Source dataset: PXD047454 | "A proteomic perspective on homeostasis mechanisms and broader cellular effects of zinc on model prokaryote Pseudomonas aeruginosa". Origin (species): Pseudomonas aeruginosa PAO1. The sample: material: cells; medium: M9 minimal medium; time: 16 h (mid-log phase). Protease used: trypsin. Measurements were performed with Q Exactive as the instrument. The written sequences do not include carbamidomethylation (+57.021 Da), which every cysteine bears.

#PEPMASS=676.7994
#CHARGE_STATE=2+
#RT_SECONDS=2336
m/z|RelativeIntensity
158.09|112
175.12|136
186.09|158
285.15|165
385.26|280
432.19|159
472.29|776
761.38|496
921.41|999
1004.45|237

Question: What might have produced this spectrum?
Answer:
1. VGQM[Oxidation]CSSDSPLR (secure, 99%)

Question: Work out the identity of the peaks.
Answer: 158.09 (y1-NH3); 175.12 (y1); 186.09 (int GQ); 285.15 (b3); 385.26 (y3); 432.19 (b4); 472.29 (y4); 761.38 (y7); 921.41 (y8); 1004.45 (y9-CH4SO)

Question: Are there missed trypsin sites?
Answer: The peptide contains none.

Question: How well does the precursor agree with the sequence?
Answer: m/z (calc) = 676.8003; error = -1.3 ppm.